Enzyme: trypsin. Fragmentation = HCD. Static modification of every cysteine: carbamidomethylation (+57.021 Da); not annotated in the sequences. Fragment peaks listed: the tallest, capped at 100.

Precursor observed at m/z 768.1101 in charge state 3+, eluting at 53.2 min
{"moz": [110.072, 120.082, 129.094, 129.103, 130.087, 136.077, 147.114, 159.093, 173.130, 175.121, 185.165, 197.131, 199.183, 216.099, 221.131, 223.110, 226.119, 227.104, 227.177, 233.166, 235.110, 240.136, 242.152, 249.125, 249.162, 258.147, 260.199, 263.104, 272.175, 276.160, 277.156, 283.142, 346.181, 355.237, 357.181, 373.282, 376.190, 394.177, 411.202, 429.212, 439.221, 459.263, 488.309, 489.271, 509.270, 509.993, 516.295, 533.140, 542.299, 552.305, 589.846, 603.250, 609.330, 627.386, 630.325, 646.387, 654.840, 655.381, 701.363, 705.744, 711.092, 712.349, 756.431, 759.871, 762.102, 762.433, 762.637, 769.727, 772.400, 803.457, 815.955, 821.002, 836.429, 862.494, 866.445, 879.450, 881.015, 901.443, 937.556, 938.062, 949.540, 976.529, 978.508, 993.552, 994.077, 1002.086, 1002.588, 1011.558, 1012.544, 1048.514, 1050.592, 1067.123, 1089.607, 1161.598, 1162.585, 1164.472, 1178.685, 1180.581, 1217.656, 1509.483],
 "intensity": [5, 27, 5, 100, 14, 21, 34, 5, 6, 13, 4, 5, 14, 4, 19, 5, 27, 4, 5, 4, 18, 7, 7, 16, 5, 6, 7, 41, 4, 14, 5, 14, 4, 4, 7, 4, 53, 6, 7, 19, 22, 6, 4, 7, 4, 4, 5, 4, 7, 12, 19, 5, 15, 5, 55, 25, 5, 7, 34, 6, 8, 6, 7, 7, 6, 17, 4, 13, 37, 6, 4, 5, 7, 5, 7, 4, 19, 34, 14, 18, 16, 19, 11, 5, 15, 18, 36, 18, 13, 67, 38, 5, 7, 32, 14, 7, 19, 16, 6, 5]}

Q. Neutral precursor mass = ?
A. Computed: 2301.308 Da. Method: (m/z − 1.00728) × 3.

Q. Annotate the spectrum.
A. 147.114 = y1 +K | 276.160 = y2 +E | 439.221 = y3 +Y | 552.305 = y4 +L | 949.540 = y8 | 1050.592 = y9 +T | 1178.685 = y10 +K | 589.846 = y10²⁺ | 646.387 = y11²⁺ +I | 881.015 = y15²⁺ | 937.556 = y16²⁺ +L | 1002.086 = y17²⁺ +E | 711.092 = y18³⁺ +K | 429.212 = b4 | 542.299 = b5 +L | 655.381 = b6 +L | 1011.558 = b9 +QLD | 129.103 = y1-H2O | 130.087 = y1-NH3 | 258.147 = y2-H2O | 815.955 = y14-NH3²⁺ | 283.142 = b3-NH3 | 411.202 = b4-H2O | 272.175 = a3 | 627.386 = a6 | 762.102 = precursor-H2O³⁺ | 762.433 = precursor-NH3³⁺ | 355.237 = int LLQ | 357.181 = int QLD | 136.077 = Y immonium | 938.062 = y16²⁺+i | 1002.588 = y17²⁺+i

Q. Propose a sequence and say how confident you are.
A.
1. GNKELLQLDIKTGNLLLYEK, confident, 99%